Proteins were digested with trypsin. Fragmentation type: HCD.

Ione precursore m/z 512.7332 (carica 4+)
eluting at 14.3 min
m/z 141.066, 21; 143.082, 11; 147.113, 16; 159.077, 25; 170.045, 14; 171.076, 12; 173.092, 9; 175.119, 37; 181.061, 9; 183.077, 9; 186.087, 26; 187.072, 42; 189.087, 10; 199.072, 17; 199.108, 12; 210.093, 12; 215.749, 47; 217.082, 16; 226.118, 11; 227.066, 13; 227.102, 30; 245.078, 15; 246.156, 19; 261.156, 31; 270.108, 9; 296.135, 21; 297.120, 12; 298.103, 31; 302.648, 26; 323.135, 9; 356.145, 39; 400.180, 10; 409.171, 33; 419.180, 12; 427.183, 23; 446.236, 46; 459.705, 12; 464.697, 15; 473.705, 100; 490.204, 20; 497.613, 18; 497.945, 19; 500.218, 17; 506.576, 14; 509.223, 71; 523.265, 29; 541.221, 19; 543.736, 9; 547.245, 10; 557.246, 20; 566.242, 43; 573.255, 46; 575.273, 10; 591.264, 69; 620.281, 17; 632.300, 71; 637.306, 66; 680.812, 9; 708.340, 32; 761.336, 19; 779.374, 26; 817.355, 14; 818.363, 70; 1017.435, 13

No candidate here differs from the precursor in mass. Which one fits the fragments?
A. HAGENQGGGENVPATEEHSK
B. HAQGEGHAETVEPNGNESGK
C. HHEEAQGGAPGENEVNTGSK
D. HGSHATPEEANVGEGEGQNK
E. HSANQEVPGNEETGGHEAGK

D, HGSHATPEEANVGEGEGQNK.

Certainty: 0.99
Explained peaks: 147.11 (y1); 261.16 (y2); 446.24 (y4); 575.27 (y5); 632.30 (y6); 761.34 (y7); 818.36 (y8); 419.18 (b4); 210.09 (b4²⁺); 591.26 (b6); 296.14 (b6²⁺); 817.36 (b8); 473.71 (b9²⁺); 1017.44 (b10); 509.22 (b10²⁺); 566.24 (b11²⁺); 573.26 (b6-H2O); 400.18 (b8-H2O²⁺); 464.70 (b9-H2O²⁺); 500.22 (b10-H2O²⁺); 159.08 (int GE-CO); 173.09 (int AT); 186.09 (int AN); 187.07 (int GE); 199.11 (int TP); 227.10 (int PE); 356.15 (int PEE); 427.18 (int PEEA); 541.22 (int PEEAN)